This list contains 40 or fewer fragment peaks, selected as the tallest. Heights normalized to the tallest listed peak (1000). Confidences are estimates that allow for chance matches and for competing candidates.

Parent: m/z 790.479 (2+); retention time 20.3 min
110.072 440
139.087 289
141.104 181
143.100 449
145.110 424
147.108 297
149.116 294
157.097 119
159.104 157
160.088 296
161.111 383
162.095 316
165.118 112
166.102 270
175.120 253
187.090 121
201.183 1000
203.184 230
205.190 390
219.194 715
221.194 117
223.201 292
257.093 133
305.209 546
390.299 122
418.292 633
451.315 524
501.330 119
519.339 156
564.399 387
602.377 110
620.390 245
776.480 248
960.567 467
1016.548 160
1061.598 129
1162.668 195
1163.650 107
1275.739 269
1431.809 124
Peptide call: [+304.2054]-LTTPSPDLK[+304.2054]
Match probability: 99%
Other contenders: nothing close
Modifications: an iTRAQ 8-plex tag on the N-terminus and an iTRAQ 8-plex tag on K9
Elemental formula: C57[13C]14H122N16[15N]2O21
Explained intensity: 34%
Bond coverage: 6 of 8
Taxon: Acanthochromis polyacanthus
Measured neutral mass: 1578.943 Da
Peaks accounted for:
418.292  b1
305.209  whole tag
451.315  y1
960.567  y6
564.399  y2
776.480  y4
620.390  b3
1162.668  y8
1016.548  b7
519.339  b2
1061.598  y7
390.299  a1
501.330  b2-H2O
602.377  b3-H2O

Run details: The material is from Acanthochromis polyacanthus. Sample details: material: whole brain; time: juvenile, 5 weeks old; extract: protein, tryptic peptides, SCX fractionated; mixed channels: control and elevated CO2 (short-term, long-term, inter-generational) for sensitive and tolerant parental phenotypes. The protease used was trypsin. Data acquired on Q Exactive HF.